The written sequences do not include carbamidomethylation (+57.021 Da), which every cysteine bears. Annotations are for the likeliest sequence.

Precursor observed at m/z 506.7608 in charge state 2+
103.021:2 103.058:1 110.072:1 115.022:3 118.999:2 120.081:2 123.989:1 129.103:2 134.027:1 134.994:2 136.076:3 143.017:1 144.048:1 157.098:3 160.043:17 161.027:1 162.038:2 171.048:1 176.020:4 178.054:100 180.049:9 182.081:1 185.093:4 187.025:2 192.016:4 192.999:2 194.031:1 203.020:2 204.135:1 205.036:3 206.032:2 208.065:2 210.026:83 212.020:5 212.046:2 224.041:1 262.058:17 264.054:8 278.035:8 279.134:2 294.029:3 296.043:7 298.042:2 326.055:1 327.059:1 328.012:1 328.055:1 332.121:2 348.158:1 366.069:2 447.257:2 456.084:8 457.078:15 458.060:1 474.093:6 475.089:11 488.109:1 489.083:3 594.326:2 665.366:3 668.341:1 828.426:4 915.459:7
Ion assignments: 204.135 (y2+ +GK); 447.257 (y5+ +GSV); 594.326 (y6+ +F); 665.366 (y7+ +A); 828.426 (y8+ +Y); 915.459 (y9+ +S); 185.093 (b2+ +PS); 348.158 (b3+ +Y); 129.103 (y1-H2O+); 157.098 (a2+); 120.081 (Imm-F); 136.076 (Imm-Y)
Candidate: PSYAFGSVGK
Certainty: 90%
Explained intensity: 9%; Observed mass: 1011.507 Da; Residues the ladder does not order: G6-V8, G9-K10

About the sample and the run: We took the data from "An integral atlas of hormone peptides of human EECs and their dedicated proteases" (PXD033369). The material is from Homo sapiens. Human ileum-derived organoids with doxycycline-inducible NEUROG3 were differentiated into enteroendocrine cells to study prohormone processing. CRISPR-Cas9 knockouts of hormone-processing proteases (PCSK1, PCSK2, PCSK1/PCSK2, CPE, CPB1 and others) were compared with parental and wild-type sibling clones by peptidomics of intracellular lysates and stimulated secretomes, in technical triplicates. Conditions of this sample: genotype: PCSK1 knockout. Proteolytic enzyme: trypsin. The peptides were measured on Orbitrap Exploris 480.